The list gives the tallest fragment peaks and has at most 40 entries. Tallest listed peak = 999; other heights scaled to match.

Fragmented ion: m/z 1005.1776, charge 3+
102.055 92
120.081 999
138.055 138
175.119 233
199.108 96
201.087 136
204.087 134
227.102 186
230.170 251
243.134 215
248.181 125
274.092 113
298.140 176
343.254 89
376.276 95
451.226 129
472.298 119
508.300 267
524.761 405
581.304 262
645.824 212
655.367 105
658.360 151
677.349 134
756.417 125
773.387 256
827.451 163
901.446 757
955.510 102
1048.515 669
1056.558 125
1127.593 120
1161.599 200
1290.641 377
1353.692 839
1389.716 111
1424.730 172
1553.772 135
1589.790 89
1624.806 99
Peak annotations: 175.119 y1 +R, 508.300 y4 +PVH, 655.367 y5 +F, 756.417 y6 +T, 827.451 y7 +A, 955.510 y8 +Q, 1056.558 y9 +T, 1127.593 y10 +A, 1353.692 y12 +PE, 677.349 y12^2+, 1424.730 y13 +A, 1553.772 y14 +E, 1624.806 y15 +A, 343.254 b1 +(tmt)-L, 472.298 b2 +E, 658.360 b4 +GE, 773.387 b5 +D, 901.446 b6 +Q, 1048.515 b7 +F, 1161.599 b8 +L, 1290.641 b9 +E, 1389.716 b10 +V, 1589.790 b12 +AE, 199.108 internal PE-28, 201.087 internal AE, 227.102 internal PE, 243.134 internal LE, 298.140 internal EAP, 102.055 Imm-E, 120.081 Imm-F, 230.170 whole tag
Sequence: (tmt)-LEGEDQFLEVAEAPEATQATFPVHR [99%]
Formula: C131[13C]4H206N33[15N]O44; Calculated monoisotopic mass: 3012.5032 Da; Error: +2.6 ppm; Matched intensity: 82%; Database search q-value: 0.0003; Protein match: Alpha-1B-glycoprotein (A1BG, Q2KJF1); Protein's organism: Bos taurus; Order taken from the database: G3-E4, P14-E15, P22-H24

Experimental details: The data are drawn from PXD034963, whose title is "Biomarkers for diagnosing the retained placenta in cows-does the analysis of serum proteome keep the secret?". The sample originates from Bos taurus. Experimental condition: material: serum; time: 12-24 h after calving; mixed groups: retained placenta and physiologic puerperium samples plus pooled internal standard. Cleaved with trypsin. Acquired on Q Exactive.